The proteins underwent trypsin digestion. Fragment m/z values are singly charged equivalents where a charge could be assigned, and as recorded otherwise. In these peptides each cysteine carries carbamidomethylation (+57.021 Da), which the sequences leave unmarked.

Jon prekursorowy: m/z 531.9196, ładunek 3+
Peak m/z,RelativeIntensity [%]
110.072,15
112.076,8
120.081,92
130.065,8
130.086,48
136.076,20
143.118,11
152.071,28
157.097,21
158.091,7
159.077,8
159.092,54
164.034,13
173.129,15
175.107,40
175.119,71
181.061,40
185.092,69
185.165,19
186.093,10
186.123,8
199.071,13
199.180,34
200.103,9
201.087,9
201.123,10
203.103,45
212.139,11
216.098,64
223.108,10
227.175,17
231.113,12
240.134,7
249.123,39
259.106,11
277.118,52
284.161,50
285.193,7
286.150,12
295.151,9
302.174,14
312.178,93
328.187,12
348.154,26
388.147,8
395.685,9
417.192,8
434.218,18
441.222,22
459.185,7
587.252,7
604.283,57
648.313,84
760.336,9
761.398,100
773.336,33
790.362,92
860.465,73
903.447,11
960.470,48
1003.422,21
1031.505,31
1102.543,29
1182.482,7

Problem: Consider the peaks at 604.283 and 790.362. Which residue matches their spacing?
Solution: A difference of 186.079 is observed; it matches tryptophan (W), residue mass 186.079.

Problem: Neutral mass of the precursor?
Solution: From (m/z − 1.00728) × 3 we get 1592.737 Da.

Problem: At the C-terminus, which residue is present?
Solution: Arginine [R].

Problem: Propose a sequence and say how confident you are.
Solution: SQFEAAGIWYEHR (confidence 99%)

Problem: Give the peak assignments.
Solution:
312.178 → y_2
790.362 → y_5
120.081 → F immonium
175.119 → y_1
216.098 → b_2
604.283 → y_4
159.092 → W immonium
277.118 → int(FE)
960.470 → y_7
249.123 → int(FE-CO)
773.336 → y_5-NH3
1031.505 → y_8
1102.543 → y_9
348.154 → int(FEA)
441.222 → y_3
136.076 → Y immonium
110.072 → H immonium
199.071 → b_2-NH3
903.447 → y_6
259.106 → int(FE-H2O)
200.103 → int(AAG)
201.087 → int(EA)
295.151 → y_2-NH3
395.685 → y_5++
158.091 → y_1-NH3
587.252 → y_4-NH3

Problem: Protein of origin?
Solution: Isocitrate dehydrogenase [NADP] (LOC118267252, A0A9R0D1Q7, Spodoptera frugiperda), residues 260 to 272; it is shared, with other genes numbering 1.